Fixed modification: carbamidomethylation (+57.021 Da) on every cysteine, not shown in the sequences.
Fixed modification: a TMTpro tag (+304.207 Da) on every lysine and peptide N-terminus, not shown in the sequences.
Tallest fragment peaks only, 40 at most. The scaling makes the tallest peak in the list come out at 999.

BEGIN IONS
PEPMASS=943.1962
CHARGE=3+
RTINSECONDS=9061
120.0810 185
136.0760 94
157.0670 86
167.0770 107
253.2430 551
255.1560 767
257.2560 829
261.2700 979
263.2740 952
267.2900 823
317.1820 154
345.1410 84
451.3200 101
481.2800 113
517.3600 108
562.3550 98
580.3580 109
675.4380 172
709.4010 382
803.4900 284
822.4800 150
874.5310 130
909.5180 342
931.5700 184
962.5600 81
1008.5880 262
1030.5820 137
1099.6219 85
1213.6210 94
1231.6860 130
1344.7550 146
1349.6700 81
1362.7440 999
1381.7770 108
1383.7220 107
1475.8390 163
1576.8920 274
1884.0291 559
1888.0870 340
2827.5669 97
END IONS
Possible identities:
#1 SGLLQASSSNLITGSVVSIEEK, probability 99%
Monoisotopic mass: 2826.5835 Da
Precursor error: -5.9 ppm
Bonds covered: 13 of 21
From protein: Prenylcysteine oxidase 1 (Pcyox1, G3HXK8)
Organism: Cricetulus griseus
Cleavage: one end was not made by the enzyme
Explained peaks:
  451.3200 y1+
  562.3550 b3+
  580.3580 y2+
  675.4380 b4+
  709.4010 y3+
  803.4900 b5+
  822.4800 y4+
  874.5310 b6+
  909.5180 y5+
  1008.5880 y6+
  1030.5820 b8-H2O+
  1344.7550 b11-H2O+
  1362.7440 b11+
  1475.8390 b12+
  1576.8920 b13+

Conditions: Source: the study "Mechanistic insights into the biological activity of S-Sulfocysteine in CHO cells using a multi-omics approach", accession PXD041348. The sample under study is from Cricetulus griseus. Experimental condition: run type: fraction series; strain: CHO-K1 GS; material: cells; extract: tryptic peptides, high pH reversed-phase fraction; fraction: fraction 3. Peptides were generated by digestion with trypsin. Mass spectrometer used: timsTOF Pro.